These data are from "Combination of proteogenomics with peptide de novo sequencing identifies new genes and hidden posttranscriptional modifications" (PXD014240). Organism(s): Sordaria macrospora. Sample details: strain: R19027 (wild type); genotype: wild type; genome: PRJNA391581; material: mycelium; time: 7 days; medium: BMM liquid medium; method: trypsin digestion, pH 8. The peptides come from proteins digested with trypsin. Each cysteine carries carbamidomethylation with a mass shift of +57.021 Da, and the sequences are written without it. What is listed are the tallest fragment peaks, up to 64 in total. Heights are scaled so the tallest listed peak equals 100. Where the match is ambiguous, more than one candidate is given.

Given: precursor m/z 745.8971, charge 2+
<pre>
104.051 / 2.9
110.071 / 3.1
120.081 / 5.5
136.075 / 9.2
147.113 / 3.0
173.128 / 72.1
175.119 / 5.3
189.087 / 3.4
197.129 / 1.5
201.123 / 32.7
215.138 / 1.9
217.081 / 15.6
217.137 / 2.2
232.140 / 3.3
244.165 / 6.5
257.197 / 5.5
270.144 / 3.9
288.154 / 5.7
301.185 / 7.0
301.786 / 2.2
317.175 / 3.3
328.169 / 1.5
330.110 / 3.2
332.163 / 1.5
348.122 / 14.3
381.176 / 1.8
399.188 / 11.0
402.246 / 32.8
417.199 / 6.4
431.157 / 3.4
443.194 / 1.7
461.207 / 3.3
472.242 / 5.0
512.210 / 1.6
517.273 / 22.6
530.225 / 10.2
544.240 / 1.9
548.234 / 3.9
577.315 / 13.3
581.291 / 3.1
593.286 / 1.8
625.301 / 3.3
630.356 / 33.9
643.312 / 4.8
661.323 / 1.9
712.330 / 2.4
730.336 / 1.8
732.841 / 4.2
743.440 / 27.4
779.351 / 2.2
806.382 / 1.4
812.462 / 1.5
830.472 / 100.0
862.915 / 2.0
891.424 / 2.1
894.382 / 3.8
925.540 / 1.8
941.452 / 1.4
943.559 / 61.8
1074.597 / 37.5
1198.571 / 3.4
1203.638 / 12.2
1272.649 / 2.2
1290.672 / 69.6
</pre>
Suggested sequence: TVSEMLSLIDLGGR [near certain, 99%]
PTMs: none | Calculated mass: 1489.7810 Da | Backbone bonds with an ion: 11 of 13 | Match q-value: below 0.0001 | Observed mass: 1489.780 Da
Peak identities:
ion	m/z
y1	175.119
y2	232.140
y4	402.246
y5	517.273
y6	630.356
y7	743.440
y8	830.472
y9	943.559
y10	1074.597
y11	1203.638
y12	1290.672
b2	201.123
b3	288.154
b4	417.199
b5	548.234
b6	661.323
y8-H2O	812.462
y9-H2O	925.540
y12-H2O	1272.649
b3-H2O	270.144
b4-H2O	399.188
b5-H2O	530.225
b6-H2O	643.312
b7-H2O	730.336
a2	173.128
int(SE-CO)	189.087
int(SE)	217.081
int(SEM-H2O)	330.110
int(MLS)	332.163
int(SEM)	348.122
int(SEML)	461.207
Imm-M	104.051